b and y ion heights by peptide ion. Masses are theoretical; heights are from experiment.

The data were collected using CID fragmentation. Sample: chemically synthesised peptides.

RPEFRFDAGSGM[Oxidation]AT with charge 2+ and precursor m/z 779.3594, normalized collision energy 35
* 254.1611; 204 b2
* 338.1380; 32 y3
* 383.2037; 226 b3
* 395.1595; 11 y4
* 474.7379; 870 b7 2+
* 482.1915; 11 y5
* 510.2565; 75 b8 2+
* 530.2722; 75 b4
* 538.7672; 43 b9 2+
* 539.2130; 43 y6
* 582.2833; 97 b10 2+
* 588.2611; 21 y11 2+
* 610.2501; 451 y7
* 610.7940; 161 b11 2+
* 652.7824; 118 y12 2+
* 684.3117; 161 b12 2+
* 686.3733; 140 b5
* 701.3088; 43 y13 2+
* 719.8303; 322 b13 2+
* 725.2770; 150 y8
* 833.4417; 54 b6
* 872.3455; 32 y9
* 948.4686; 999 b7
* 1019.5057; 32 b8
* 1028.4465; 11 y10
* 1076.5272; 11 b9
* 1175.5150; 322 y11
* 1304.5576; 204 y12
* 1401.6104; 107 y13

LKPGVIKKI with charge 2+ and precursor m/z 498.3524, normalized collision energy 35
* 242.1863; 220 b2
* 251.1916; 10 y4 2+
* 260.1969; 20 y2
* 339.2391; 10 b3
* 368.7576; 10 b7 2+
* 377.7629; 190 y7 2+
* 388.2918; 20 y3
* 432.8051; 150 b8 2+
* 441.8104; 190 y8 2+
* 657.4658; 10 y6
* 736.5080; 40 b7
* 754.5186; 999 y7

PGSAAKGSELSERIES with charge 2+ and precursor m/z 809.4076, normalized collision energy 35
* 242.1135; 30 b3
* 313.1506; 40 b4
* 384.1878; 110 b5
* 504.2776; 90 y4
* 512.2827; 140 b6
* 569.3042; 30 b7
* 617.8173; 60 y11 2+
* 633.3203; 50 y5
* 635.8229; 200 b13 2+
* 653.3359; 30 y12 2+
* 656.3362; 30 b8
* 688.8544; 70 y13 2+
* 692.3650; 180 b14 2+
* 720.3522; 160 y6
* 732.3704; 100 y14 2+
* 756.8863; 719 b15 2+
* 760.8812; 90 y15 2+
* 785.3788; 100 b9
* 833.4363; 180 y7
* 898.4629; 90 b10
* 962.4789; 90 y8
* 985.4949; 30 b11
* 1049.5110; 160 y9
* 1106.5323; 999 y10
* 1114.5375; 60 b12
* 1234.6273; 240 y11
* 1305.6644; 110 y12
* 1376.7015; 20 y13

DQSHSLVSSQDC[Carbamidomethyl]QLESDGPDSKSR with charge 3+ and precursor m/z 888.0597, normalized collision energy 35
* 373.6932; 346 y7 2+
* 468.1837; 77 b4
* 474.7227; 115 y9 2+
* 477.2780; 423 y4
* 539.2440; 38 y10 2+
* 555.2158; 115 b5
* 592.3049; 115 y5
* 595.7860; 77 y11 2+
* 668.2998; 154 b6
* 689.3577; 115 y6
* 736.8072; 38 b13 2+
* 739.8306; 384 y13 2+
* 746.3792; 768 y7
* 767.3682; 461 b7
* 793.3492; 115 b14 2+
* 797.3441; 154 y14 2+
* 854.4003; 269 b8
* 857.8705; 154 b15 2+
* 861.4061; 538 y8
* 904.8894; 115 y16 2+
* 941.4323; 77 b9
* 948.4381; 999 y9
* 958.9000; 154 b17 2+
* 997.9396; 615 y18 2+
* 1054.4817; 461 y19 2+
* 1069.4908; 77 b10
* 1077.4807; 307 y10
* 1093.4506; 77 b20 2+
* 1097.9977; 768 y20 2+
* 1166.5271; 230 y21 2+
* 1184.5178; 154 b11
* 1190.5648; 192 y11
* 1201.0140; 77 b22 2+
* 1210.0431; 269 y22 2+
* 1244.5300; 38 b23 2+
* 1344.5485; 38 b12
* 1472.6071; 38 b13
* 1714.7338; 38 b15
* 1916.7927; 77 b17

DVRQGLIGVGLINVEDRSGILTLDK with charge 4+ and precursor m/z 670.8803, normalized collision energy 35
* 335.1876; 10 b6 2+
* 371.2037; 10 b3
* 391.7296; 30 b7 2+
* 420.2403; 50 b8 2+
* 469.7745; 120 b9 2+
* 476.2715; 50 y4
* 498.2853; 90 b10 2+
* 499.2623; 70 b4
* 501.8008; 20 y9 2+
* 524.9579; 10 y14 3+
* 554.8273; 150 b11 2+
* 559.3142; 40 y10 2+
* 562.6526; 30 y15 3+
* 581.6597; 20 y16 3+
* 589.3555; 80 y5
* 611.3693; 120 b12 2+
* 612.3427; 50 b17 3+
* 614.6826; 90 y17 3+
* 623.8355; 90 y11 2+
* 633.6897; 140 y18 3+
* 641.3533; 60 b18 3+
* 660.3605; 20 b19 3+
* 698.0552; 90 b20 3+
* 702.4396; 30 y6
* 717.9250; 50 b14 2+
* 730.3912; 170 y13 2+
* 735.7499; 70 b21 3+
* 759.4611; 40 y7
* 769.4324; 40 b22 3+
* 770.7724; 20 y22 3+
* 782.4519; 140 b7
* 786.9332; 490 y14 2+
* 807.1271; 20 b23 3+
* 822.8062; 20 y23 3+
* 839.4734; 100 b8
* 843.4753; 250 y15 2+
* 845.4694; 30 b24 3+
* 846.4931; 20 y8
* 871.9860; 999 y16 2+
* 921.5202; 100 y17 2+
* 938.5418; 20 b9
* 950.0309; 330 y18 2+
* 961.5264; 10 b18 2+
* 990.0370; 120 b19 2+
* 995.5632; 30 b10
* 1006.5729; 40 y19 2+
* 1046.5791; 20 b20 2+
* 1108.6473; 10 b11

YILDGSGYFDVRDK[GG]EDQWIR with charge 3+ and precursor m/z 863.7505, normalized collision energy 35
* 277.1547; 140 b2
* 390.2387; 50 b3
* 474.2823; 20 y3
* 505.2657; 80 b4
* 544.7778; 20 y7 2+
* 562.2871; 20 b5
* 602.3409; 160 y4
* 649.3192; 30 b6
* 680.3419; 90 y9 2+
* 693.8381; 10 b12 2+
* 706.3406; 30 b7
* 717.3679; 40 y5
* 729.8760; 450 y10 2+
* 751.3515; 10 b13 2+
* 787.3895; 130 y11 2+
* 846.4105; 100 y6
* 936.9418; 20 b15 2+
* 942.4554; 170 y13 2+
* 970.9661; 160 y14 2+
* 994.4553; 60 b16 2+
* 1014.4821; 260 y15 2+
* 1016.4724; 20 b9
* 1042.9929; 330 y16 2+
* 1058.4845; 10 b17 2+
* 1088.5483; 30 y7
* 1100.5063; 549 y17 2+
* 1131.4993; 80 b10
* 1151.5242; 20 b18 2+
* 1157.0483; 999 y18 2+
* 1203.5753; 10 y8
* 1208.0662; 30 b19 2+
* 1213.5905; 50 y19 2+
* 1230.5677; 10 b11
* 1458.7448; 10 y10

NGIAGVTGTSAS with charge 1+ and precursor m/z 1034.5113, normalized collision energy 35
* 356.1928; 15 b4
* 512.2827; 123 b6
* 523.2358; 184 y6
* 613.3304; 154 b7
* 622.3043; 46 y7
* 670.3519; 123 b8
* 679.3257; 169 y8
* 750.3629; 154 y9
* 771.3995; 200 b9
* 858.4316; 261 b10
* 863.4469; 31 y10
* 920.4683; 46 y11
* 929.4687; 999 b11

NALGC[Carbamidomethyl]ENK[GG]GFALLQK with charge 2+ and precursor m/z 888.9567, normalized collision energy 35
* 275.1714; 100 y2
* 299.1714; 70 b3
* 356.1928; 30 b4
* 388.2554; 270 y3
* 388.7369; 90 y7 2+
* 501.3395; 290 y4
* 516.2235; 40 b5
* 529.7378; 40 b9 2+
* 572.3766; 400 y5
* 603.2720; 40 b10 2+
* 631.3486; 40 y10 2+
* 638.7906; 50 b11 2+
* 645.2661; 90 b6
* 695.3326; 50 b12 2+
* 711.3639; 200 y11 2+
* 719.4450; 190 y6
* 739.8746; 619 y12 2+
* 751.8746; 20 b13 2+
* 759.3090; 140 b7
* 776.4665; 779 y7
* 796.4167; 999 y13 2+
* 815.9039; 130 b14 2+
* 831.9352; 839 y14 2+
* 1001.4469; 260 b8
* 1018.6044; 210 y8
* 1058.4684; 90 b9
* 1132.6473; 320 y9
* 1205.5367; 180 b10
* 1261.6899; 170 y10
* 1276.5739; 200 b11
* 1389.6580; 290 b12
* 1421.7206; 160 y11
* 1478.7421; 350 y12
* 1502.7421; 210 b13
* 1591.8260; 20 y13
* 1630.8007; 50 b14